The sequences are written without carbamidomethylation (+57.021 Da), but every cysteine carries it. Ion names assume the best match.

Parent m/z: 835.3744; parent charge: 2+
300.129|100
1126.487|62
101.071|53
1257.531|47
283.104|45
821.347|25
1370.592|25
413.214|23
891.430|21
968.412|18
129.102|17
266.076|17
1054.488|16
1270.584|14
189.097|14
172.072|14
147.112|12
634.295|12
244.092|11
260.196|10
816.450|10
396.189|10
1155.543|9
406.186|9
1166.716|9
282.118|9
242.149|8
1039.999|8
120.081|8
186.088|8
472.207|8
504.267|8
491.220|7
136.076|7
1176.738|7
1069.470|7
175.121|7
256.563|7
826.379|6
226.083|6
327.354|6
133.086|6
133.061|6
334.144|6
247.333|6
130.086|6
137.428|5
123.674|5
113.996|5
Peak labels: 147.11 -> y1, 260.20 -> y2, 504.27 -> y4, 821.35 -> y7, 968.41 -> y8, 1069.47 -> y9, 1126.49 -> y10, 1257.53 -> y11, 1370.59 -> y12, 172.07 -> b2, 300.13 -> b3, 413.21 -> b4, 129.10 -> y1-H2O, 130.09 -> y1-NH3, 282.12 -> b3-H2O, 283.10 -> b3-NH3, 396.19 -> b4-NH3, 826.38 -> p-H2O++, 186.09 -> GQ internal, 242.15 -> QL internal, 101.07 -> imm Q, 120.08 -> imm F
Possible identities:
#1 NGQLMGTFSDDEDLK, probability 0.99
Mods: none
Molecular formula: C69H108N18O28S
Monoisotopic mass: 1668.7301 Da
Precursor mass error: +2.5 ppm
Explained intensity: 68%
Observed mass: 1668.734 Da
Residues whose order the peaks leave open: N1-G2, S9-D11, E12-D13

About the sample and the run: The digest was prepared with trypsin. Spectra were acquired by HCD fragmentation; the instrument was Q Exactive HF.